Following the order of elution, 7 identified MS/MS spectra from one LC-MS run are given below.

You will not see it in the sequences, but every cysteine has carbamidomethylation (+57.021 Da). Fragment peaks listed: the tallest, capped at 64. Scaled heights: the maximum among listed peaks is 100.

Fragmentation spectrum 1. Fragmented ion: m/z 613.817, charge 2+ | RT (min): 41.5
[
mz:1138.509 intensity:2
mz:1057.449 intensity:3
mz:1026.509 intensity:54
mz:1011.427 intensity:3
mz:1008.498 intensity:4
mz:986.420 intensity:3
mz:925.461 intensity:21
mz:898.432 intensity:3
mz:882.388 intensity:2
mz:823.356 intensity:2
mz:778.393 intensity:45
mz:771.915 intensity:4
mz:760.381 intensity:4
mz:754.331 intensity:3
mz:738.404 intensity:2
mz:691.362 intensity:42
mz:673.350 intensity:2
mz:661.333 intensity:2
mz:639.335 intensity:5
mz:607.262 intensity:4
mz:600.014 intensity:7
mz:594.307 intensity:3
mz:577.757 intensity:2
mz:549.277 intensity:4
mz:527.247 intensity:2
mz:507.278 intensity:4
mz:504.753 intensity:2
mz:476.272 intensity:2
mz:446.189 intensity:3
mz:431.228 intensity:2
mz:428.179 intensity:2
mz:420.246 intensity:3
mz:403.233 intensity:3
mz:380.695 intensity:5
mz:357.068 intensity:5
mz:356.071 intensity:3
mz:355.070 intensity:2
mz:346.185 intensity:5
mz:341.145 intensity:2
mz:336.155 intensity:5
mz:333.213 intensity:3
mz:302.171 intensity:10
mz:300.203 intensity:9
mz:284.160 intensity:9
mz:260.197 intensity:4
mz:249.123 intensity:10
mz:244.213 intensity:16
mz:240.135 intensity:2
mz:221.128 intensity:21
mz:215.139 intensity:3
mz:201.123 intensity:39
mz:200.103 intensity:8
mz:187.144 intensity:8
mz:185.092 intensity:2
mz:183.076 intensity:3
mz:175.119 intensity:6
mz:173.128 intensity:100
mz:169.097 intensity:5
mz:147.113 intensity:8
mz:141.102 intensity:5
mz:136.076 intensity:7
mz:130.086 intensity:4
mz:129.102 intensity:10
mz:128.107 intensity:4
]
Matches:
1. TVTFSPSSSSVK | firm, 99%
Backbone bonds with an ion: 9 of 11
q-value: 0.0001
Observed mass: 1225.619 Da
Interpreted peaks: y1 +K at 147.113, y3 +SV at 333.213, y4 +S at 420.246, y5 +S at 507.278, y6 +S at 594.307, y7 +P at 691.362, y7^2 at 346.185, y8 +S at 778.393, y9 +F at 925.461, y10 +T at 1026.509, b2 +TV at 201.123, b3 +T at 302.171, y1-18 at 129.102, y1-17 at 130.086, y7-18 at 673.350, y8-18 at 760.381, y8-18^2 at 380.695, y10-18 at 1008.498, y10-18^2 at 504.753, b3-18 at 284.160, b4-18 at 431.228, a2 at 173.128, internal-SP at 185.092, internal-TF-28 at 221.128, internal-TF at 249.123, internal-TFS at 336.155, internal-PSSSS at 446.189
Another precursor seems to contribute: AQECVYSEIK, charge 2, m/z 613.79; its peaks: b2 at 200.103, y2 at 260.197, y4 at 476.272, y5 at 639.335, y6 at 738.404, y7 at 898.432

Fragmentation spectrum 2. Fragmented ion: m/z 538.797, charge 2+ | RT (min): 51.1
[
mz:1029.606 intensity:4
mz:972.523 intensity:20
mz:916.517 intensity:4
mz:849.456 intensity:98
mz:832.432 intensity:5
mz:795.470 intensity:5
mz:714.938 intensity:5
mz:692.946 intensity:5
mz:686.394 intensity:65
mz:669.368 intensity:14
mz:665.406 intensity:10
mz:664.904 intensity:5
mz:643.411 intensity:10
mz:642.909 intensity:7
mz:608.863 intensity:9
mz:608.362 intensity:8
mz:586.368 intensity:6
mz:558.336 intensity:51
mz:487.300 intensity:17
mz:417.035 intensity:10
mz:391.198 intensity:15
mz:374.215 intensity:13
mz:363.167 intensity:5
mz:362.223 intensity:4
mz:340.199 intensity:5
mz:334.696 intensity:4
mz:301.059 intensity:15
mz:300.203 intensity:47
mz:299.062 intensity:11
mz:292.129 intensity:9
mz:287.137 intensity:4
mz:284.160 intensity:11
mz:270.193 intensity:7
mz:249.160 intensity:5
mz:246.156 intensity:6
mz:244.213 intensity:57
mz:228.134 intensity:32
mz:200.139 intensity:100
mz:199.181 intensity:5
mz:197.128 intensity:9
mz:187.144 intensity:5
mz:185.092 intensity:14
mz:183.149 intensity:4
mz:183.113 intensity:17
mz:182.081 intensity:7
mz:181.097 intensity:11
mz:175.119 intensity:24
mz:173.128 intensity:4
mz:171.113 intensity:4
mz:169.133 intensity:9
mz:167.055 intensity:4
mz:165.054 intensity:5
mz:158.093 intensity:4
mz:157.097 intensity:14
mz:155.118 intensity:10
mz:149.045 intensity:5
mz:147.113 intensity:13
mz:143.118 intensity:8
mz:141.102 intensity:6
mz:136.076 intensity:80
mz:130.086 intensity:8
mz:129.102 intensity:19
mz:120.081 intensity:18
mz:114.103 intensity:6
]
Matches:
1. NLYQAIQAR | firm, 99%
Backbone bonds with an ion: 7 of 8
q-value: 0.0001
From protein: Protein kinase, putative (EHI_118080, C4LYZ2)
Observed mass: 1075.579 Da
Interpreted peaks: y1 +R at 175.119, y2 +A at 246.156, y3 +Q at 374.215, y4 +I at 487.300, y5 +A at 558.336, y6 +Q at 686.394, y7 +Y at 849.456, b2 +NL at 228.134, b3 +Y at 391.198, y1-17 at 158.093, y6-17 at 669.368, y7-17 at 832.432, a2 at 200.139, internal-YQ at 292.129, internal-YQA at 363.167, immonium Y at 136.076

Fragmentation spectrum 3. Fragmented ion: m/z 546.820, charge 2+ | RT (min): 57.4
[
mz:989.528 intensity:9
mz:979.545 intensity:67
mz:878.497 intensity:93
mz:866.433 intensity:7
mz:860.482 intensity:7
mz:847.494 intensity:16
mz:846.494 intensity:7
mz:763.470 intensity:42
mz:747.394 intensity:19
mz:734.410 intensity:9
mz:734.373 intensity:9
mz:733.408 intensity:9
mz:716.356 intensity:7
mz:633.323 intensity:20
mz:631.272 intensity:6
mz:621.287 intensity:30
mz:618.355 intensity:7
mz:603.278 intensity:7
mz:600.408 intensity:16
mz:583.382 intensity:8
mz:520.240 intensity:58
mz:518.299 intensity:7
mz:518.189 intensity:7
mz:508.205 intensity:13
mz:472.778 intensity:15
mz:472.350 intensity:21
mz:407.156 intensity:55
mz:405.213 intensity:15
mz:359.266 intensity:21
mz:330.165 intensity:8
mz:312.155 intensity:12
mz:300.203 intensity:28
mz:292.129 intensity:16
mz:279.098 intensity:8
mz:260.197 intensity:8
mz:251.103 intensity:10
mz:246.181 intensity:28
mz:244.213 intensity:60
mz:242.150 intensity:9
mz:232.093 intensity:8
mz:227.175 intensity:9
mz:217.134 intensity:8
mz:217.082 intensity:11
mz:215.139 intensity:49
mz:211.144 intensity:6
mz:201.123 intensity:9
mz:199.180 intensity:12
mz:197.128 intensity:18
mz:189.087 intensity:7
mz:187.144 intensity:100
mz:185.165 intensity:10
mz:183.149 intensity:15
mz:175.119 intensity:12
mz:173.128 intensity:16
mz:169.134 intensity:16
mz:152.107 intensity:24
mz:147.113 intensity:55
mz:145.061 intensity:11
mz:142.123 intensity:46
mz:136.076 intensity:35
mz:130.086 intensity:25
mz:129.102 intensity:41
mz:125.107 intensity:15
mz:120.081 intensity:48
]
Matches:
1. LTDYQLIVK | firm, 99%
Backbone bonds with an ion: 8 of 8
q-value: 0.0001
From protein: I/LWEQ domain protein (EHI_003930, C4M9B6)
Observed mass: 1091.625 Da
Interpreted peaks: y1 +K at 147.113, y2 +V at 246.181, y3 +I at 359.266, y4 +L at 472.350, y5 +Q at 600.408, y6 +Y at 763.470, y7 +D at 878.497, y8 +T at 979.545, b2 +LT at 215.139, b3 +D at 330.165, b5 +YQ at 621.287, b6 +L at 734.373, y1-18 at 129.102, y1-17 at 130.086, y5-17 at 583.382, y7-18 at 860.482, b2-18 at 197.128, b3-18 at 312.155, b5-18 at 603.278, b6-18 at 716.356, a2 at 187.144, internal-TD-28 at 189.087, internal-LI-28 at 199.180, internal-TD at 217.082, internal-LI at 227.175, internal-QL at 242.150, internal-DY-28 at 251.103, internal-DY at 279.098, internal-YQ at 292.129, internal-YQL at 405.213, internal-DYQ at 407.156, internal-TDYQ at 508.205, internal-YQLI at 518.299, internal-DYQL at 520.240, immonium Y at 136.076

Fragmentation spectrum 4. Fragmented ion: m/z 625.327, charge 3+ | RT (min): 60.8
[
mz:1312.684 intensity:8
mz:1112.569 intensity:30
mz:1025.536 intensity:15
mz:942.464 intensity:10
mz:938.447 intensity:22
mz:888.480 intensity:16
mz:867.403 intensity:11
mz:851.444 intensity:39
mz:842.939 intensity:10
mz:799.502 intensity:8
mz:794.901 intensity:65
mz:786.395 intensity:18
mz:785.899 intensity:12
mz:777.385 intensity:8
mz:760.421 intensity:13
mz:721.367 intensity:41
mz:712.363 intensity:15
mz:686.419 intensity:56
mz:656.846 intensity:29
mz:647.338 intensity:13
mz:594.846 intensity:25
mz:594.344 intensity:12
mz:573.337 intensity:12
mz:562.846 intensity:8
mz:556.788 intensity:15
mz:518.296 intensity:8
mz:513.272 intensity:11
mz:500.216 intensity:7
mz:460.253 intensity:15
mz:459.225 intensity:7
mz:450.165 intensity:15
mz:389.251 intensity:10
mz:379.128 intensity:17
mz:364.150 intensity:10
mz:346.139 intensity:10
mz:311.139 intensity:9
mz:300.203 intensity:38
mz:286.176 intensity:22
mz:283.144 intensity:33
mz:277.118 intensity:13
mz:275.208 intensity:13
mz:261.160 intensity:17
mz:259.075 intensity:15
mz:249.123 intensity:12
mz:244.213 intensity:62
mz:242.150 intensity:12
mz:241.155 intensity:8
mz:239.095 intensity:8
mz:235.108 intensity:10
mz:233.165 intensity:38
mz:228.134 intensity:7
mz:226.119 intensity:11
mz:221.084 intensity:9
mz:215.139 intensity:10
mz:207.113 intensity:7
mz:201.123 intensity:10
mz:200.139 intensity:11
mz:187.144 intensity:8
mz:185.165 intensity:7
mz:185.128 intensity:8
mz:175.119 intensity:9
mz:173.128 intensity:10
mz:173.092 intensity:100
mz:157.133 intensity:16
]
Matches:
1. TALFESISHQIEENKK | firm, 99%
Backbone bonds with an ion: 12 of 15
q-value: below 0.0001
From protein: Uncharacterized protein (EHI_013190, C4LX85)
Observed mass: 1872.959 Da
Interpreted peaks: y2 +KK at 275.208, y3 +N at 389.251, y4 +E at 518.296, y5 +E at 647.338, y6 +I at 760.421, y7 +Q at 888.480, y8 +H at 1025.536, y8^2 at 513.272, y9 +S at 1112.569, y9^2 at 556.788, y11 +SI at 1312.684, y11^2 at 656.846, y12^2 +E at 721.367, y13^2 +F at 794.901, y14^2 +L at 851.444, b2 +TA at 173.092, b3 +L at 286.176, y12-18^2 at 712.363, y13-18^2 at 785.899, y13-17^2 at 786.395, internal-AL-28 at 157.133, internal-SI-28 at 173.128, internal-AL at 185.128, internal-SI at 201.123, internal-LF-28 at 233.165, internal-QI at 242.150, internal-FE-28 at 249.123, internal-LF at 261.160, internal-FE at 277.118, internal-FES-18 at 346.139, internal-FES at 364.150

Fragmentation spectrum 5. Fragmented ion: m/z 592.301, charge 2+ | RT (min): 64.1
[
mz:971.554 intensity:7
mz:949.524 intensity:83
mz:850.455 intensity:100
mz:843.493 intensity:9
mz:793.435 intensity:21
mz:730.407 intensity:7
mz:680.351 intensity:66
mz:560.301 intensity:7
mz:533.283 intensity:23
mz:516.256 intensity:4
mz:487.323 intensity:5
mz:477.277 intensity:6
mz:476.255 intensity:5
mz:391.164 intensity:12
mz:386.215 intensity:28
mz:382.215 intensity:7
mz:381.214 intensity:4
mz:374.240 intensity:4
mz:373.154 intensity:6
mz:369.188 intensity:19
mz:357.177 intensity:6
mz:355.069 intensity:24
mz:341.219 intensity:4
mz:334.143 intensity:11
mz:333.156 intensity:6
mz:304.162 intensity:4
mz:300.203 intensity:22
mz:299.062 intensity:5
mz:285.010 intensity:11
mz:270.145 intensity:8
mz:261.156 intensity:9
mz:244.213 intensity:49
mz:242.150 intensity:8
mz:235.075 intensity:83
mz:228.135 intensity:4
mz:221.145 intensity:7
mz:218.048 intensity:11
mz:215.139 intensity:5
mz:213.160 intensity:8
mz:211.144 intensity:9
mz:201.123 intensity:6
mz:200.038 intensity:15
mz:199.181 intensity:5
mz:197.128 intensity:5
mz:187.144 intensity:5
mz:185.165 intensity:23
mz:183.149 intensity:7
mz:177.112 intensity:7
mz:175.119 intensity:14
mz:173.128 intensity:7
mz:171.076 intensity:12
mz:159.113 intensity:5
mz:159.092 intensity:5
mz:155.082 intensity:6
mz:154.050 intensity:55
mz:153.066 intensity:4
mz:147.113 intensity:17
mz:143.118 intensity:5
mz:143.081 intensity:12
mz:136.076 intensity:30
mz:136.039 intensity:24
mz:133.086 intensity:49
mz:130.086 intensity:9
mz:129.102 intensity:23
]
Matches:
1. SM(ox)VGIFFPNR | firm, 99%
Backbone bonds with an ion: 7 of 9
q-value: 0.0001
From protein: Long-chain-fatty-acid--CoA ligase, putative (EHI_029050, C4M4W9)
Observed mass: 1182.587 Da
Interpreted peaks: y1 +R at 175.119, y3 +PN at 386.215, y4 +F at 533.283, y5 +F at 680.351, y6 +I at 793.435, y7 +G at 850.455, y8 +V at 949.524, b2 +SM(ox) at 235.075, b3 +V at 334.143, b4 +G at 391.164, y3-17 at 369.188, y4-17 at 516.256, b2-64 at 171.076, b3-64 at 270.145, b4-18 at 373.154, precursor-64^2 at 560.301

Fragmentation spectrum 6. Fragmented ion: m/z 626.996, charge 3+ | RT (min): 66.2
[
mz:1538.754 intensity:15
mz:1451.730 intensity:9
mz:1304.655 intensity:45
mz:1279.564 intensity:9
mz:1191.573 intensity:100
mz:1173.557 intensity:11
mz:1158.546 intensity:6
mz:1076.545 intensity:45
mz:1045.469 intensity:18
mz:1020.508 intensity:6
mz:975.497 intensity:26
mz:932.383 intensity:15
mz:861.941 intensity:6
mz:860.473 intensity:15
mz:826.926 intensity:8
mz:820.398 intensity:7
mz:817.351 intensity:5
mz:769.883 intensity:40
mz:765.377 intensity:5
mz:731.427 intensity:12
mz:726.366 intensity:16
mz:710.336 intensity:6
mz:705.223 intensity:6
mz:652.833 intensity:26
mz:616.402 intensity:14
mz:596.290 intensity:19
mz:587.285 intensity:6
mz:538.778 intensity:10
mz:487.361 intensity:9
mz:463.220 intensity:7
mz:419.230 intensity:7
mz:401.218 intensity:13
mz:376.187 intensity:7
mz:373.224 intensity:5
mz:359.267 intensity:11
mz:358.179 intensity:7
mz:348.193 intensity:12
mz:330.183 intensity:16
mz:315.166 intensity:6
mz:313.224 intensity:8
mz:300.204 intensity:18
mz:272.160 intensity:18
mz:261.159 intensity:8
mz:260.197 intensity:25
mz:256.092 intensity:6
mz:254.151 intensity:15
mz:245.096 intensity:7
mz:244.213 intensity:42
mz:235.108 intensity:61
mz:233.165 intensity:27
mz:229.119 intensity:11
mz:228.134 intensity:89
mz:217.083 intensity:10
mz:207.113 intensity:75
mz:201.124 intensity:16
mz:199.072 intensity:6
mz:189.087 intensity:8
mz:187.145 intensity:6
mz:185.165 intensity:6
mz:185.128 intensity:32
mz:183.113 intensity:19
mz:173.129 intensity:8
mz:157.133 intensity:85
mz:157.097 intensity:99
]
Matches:
1. GVAISFIDTDEDEKVLK | firm, 99%
Backbone bonds with an ion: 14 of 16
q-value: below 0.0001
From protein: RNA helicase (EHI_151600, C4LSK1)
Observed mass: 1877.966 Da
Interpreted peaks: y2 +LK at 260.197, y3 +V at 359.267, y4 +K at 487.361, y5 +E at 616.402, y6 +D at 731.427, y7 +E at 860.473, y8 +D at 975.497, y9 +T at 1076.545, y9^2 at 538.778, y10 +D at 1191.573, y10^2 at 596.290, y11 +I at 1304.655, y11^2 at 652.833, y12 +F at 1451.730, y12^2 at 726.366, y13 +S at 1538.754, y13^2 at 769.883, y15^2 +AI at 861.941, b2 +GV at 157.097, b3 +A at 228.134, y10-18 at 1173.557, y10-18^2 at 587.285, internal-AI-28 at 157.133, internal-IS-28 at 173.129, internal-IS-18 at 183.113, internal-AI at 185.128, internal-DT-28 at 189.087, internal-DT-18 at 199.072, internal-IS at 201.124, internal-SF-28 at 207.113, internal-DT at 217.083, internal-ID at 229.119, internal-FI-28 at 233.165, internal-SF at 235.108, internal-AIS-18 at 254.151, internal-FI at 261.159, internal-AIS at 272.160, internal-ISF-18 at 330.183, internal-ISF at 348.193, internal-FID at 376.187, internal-AISF at 419.230, internal-SFID at 463.220

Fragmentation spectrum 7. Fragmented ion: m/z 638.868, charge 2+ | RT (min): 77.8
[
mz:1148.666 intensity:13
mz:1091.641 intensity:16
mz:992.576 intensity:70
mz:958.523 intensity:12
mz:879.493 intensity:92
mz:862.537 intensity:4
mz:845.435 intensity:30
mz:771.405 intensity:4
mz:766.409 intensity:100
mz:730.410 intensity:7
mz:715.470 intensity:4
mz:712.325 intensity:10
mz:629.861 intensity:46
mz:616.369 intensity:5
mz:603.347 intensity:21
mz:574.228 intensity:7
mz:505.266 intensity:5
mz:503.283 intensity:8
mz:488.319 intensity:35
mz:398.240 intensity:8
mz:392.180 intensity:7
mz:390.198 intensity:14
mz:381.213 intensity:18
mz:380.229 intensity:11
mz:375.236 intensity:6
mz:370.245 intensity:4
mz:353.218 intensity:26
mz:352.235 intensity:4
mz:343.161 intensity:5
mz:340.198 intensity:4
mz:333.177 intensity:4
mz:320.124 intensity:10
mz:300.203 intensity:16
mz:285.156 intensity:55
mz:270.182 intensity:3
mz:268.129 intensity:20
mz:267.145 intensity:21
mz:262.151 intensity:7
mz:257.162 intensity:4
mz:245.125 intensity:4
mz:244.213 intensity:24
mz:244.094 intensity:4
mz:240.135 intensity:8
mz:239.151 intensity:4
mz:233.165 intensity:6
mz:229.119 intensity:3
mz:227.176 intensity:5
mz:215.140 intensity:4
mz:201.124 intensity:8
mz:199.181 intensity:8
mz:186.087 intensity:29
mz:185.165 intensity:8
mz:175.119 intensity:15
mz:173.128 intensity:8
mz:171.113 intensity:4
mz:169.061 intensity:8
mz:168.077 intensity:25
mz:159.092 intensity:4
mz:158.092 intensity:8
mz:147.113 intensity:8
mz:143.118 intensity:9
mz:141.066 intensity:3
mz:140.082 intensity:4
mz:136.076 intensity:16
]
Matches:
1. QGVIIYDLLSR | firm, 99%
Backbone bonds with an ion: 10 of 10
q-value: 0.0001
Observed mass: 1275.721 Da
Interpreted peaks: y1 +R at 175.119, y2 +S at 262.151, y3 +L at 375.236, y4 +L at 488.319, y5 +D at 603.347, y6 +Y at 766.409, y7 +I at 879.493, y8 +I at 992.576, y9 +V at 1091.641, y10 +G at 1148.666, b2 +QG at 186.087, b3 +V at 285.156, b4 +I at 398.240, y2-17 at 245.125, b2-18 at 168.077, b2-17 at 169.061, b3-18 at 267.145, b3-17 at 268.129, b4-18 at 380.229, b4-17 at 381.213, b7-18 at 771.405, a2 at 158.092, a3 at 257.162, a4 at 370.245, precursor-18^2 at 629.861, internal-LS-28 at 173.128, internal-II-28 at 199.181, internal-LS at 201.124, internal-II at 227.176, internal-DL at 229.119, internal-GVI at 270.182, internal-IYD at 392.180, internal-IIYD at 505.266, immonium Y at 136.076

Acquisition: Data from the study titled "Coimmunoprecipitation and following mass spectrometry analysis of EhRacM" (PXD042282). Biological source: Entamoeba histolytica HM-1:IMSS. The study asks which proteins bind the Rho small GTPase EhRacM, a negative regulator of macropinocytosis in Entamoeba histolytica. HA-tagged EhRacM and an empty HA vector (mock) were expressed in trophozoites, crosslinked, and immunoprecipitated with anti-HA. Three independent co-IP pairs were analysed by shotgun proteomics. Sample details: strain: HM-1:IMSS; material: trophozoites; genotype: empty vector (pEhEx-HA mock); treatment: DSP crosslinking; medium: BIS medium; extract: anti-HA co-immunoprecipitation eluate. Protease: trypsin. Spectra from Orbitrap Fusion Lumos.